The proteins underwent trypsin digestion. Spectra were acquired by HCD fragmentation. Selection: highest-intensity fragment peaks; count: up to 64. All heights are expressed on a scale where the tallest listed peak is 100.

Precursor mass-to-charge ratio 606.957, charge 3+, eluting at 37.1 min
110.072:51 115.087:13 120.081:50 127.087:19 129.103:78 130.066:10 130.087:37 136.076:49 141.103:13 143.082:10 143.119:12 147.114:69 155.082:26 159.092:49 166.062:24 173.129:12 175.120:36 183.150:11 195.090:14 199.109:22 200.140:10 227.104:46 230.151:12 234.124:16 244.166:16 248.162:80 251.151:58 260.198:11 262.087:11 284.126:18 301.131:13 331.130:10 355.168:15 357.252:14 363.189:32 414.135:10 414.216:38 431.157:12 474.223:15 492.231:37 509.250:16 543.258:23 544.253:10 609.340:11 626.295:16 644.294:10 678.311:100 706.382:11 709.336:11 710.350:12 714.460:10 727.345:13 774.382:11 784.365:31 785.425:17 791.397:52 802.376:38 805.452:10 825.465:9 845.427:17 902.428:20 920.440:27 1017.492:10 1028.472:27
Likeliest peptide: IHYETTGPEIWEDTK, probability 99%
Modified residues: none
Intensity explained: 72%
Cleavages seen: 11 of 14
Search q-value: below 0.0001
Annotated peaks: 678.311 y5 | 248.162 y2 | 129.103 y1-H2O | 147.114 y1 | 251.151 b2 | 791.397 y6 | 110.072 H immonium | 136.076 Y immonium | 159.092 W immonium | 227.104 PE internal | 802.376 b7 | 414.216 b3 | 492.231 y4 | 130.087 y1-NH3 | 363.189 y3 | 784.365 b7-H2O | 920.440 y7 | 1028.472 b9 | 155.082 GP internal | 543.258 b4 | 199.109 PE-CO internal | 902.428 y7-H2O | 127.087 GP-CO internal | 284.126 GPE internal | 626.295 b5-H2O | 509.250 y8++ | 474.223 y4-H2O | 727.345 b6-H2O | 301.131 HY internal | 431.157 WED internal | 230.151 y2-H2O | 774.382 a7 | 1017.492 y8